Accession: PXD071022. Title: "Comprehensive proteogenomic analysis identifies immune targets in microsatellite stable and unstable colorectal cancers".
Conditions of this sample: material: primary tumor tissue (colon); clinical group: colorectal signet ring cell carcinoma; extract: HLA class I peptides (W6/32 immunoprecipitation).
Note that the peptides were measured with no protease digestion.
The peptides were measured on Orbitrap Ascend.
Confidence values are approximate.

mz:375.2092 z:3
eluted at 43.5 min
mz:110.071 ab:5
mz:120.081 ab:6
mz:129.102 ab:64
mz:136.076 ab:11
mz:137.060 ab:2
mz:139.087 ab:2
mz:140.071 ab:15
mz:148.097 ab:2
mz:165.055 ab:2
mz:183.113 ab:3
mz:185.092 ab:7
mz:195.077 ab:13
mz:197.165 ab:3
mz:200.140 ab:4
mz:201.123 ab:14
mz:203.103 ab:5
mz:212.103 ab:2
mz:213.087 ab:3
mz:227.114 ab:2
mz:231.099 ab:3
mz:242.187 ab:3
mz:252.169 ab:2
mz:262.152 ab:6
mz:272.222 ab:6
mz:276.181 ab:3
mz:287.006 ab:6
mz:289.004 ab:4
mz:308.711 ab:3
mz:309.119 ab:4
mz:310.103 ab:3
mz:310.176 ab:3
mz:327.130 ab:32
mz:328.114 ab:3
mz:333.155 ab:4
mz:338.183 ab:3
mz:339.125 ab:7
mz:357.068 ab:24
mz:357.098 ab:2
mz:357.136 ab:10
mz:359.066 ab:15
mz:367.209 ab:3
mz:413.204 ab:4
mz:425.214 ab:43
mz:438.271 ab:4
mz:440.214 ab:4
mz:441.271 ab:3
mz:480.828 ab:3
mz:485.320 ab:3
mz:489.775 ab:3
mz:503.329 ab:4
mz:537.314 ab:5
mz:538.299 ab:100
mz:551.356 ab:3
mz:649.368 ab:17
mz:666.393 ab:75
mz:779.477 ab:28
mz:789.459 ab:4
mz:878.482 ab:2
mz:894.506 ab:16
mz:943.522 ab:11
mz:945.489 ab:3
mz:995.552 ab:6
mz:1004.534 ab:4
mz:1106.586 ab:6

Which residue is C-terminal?
Tyrosine, written Y.

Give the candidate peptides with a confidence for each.
QTDIKLSRY
Probability correct: 0.99

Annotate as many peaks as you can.
338.183 y2 +RY
425.214 y3 +S
538.299 y4 +L
666.393 y5 +K
779.477 y6 +I
894.506 y7 +D
995.552 y8 +T
649.368 y5-NH3
212.103 b2-H2O
213.087 b2-NH3
327.130 b3-H2O
328.114 b3-NH3
440.214 b4-H2O
183.113 int(LS-H2O)
201.123 int(LS)
242.187 int(IK)
485.320 int(KLSR)
136.076 Imm-Y

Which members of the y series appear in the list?
y2, y3, y4, y5, y6, y7 and y8.

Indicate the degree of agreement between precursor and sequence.
Using the theoretical m/z of 375.2084, one obtains an error of +2.2 ppm.